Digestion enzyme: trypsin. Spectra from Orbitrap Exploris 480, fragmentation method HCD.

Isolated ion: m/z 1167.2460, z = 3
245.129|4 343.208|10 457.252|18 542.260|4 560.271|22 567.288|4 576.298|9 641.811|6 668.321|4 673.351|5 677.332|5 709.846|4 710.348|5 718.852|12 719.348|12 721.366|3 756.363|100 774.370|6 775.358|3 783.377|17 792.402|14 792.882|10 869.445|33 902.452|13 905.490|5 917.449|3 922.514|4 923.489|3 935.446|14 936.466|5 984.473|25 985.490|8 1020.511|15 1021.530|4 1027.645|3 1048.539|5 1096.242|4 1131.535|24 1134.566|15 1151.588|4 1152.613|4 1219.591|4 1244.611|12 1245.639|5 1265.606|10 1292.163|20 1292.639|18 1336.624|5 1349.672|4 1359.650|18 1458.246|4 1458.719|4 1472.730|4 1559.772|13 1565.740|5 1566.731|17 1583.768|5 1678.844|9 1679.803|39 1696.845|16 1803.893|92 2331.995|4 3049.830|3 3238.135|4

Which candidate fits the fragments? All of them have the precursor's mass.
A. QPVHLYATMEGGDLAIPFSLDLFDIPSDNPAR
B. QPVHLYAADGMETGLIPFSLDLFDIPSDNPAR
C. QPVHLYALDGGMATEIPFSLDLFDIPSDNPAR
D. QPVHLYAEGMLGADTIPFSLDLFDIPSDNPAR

C - QPVHLYALDGGMATEIPFSLDLFDIPSDNPAR. Counting the matched b and y ions gives 14 for A, 14 for B, 19 for C and 14 for D.

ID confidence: 99%
Fragment matches: int(PF) 245.129; y(3) 343.208; y(4) 457.252; int(PFSLD) 560.271; b(11)-H2O²⁺ 567.288; b(11)²⁺ 576.298; b(12)²⁺ 641.811; b(13)-H2O²⁺ 668.321; int(PFSLDL) 673.351; b(13)²⁺ 677.332; b(14)-H2O²⁺ 718.852; b(14)-NH3²⁺ 719.348; b(6)-NH3 721.366; y(7) 756.363; b(15)-H2O²⁺ 783.377; b(7)-NH3 792.402; y(8) 869.445; y(16)²⁺ 902.452; b(8)-NH3 905.490; b(8) 922.514; y(9) 984.473; b(9)-NH3 1020.511; y(10) 1131.535; b(11)-NH3 1134.566; b(11) 1151.588; y(11) 1244.611; b(12)-NH3 1265.606; b(13)-NH3 1336.624; y(12) 1359.650; y(13) 1472.730; y(14) 1559.772; b(15)-H2O 1565.740; b(15)-NH3 1566.731; b(15) 1583.768; b(16)-H2O 1678.844; b(16)-NH3 1679.803; b(16) 1696.845; y(16) 1803.893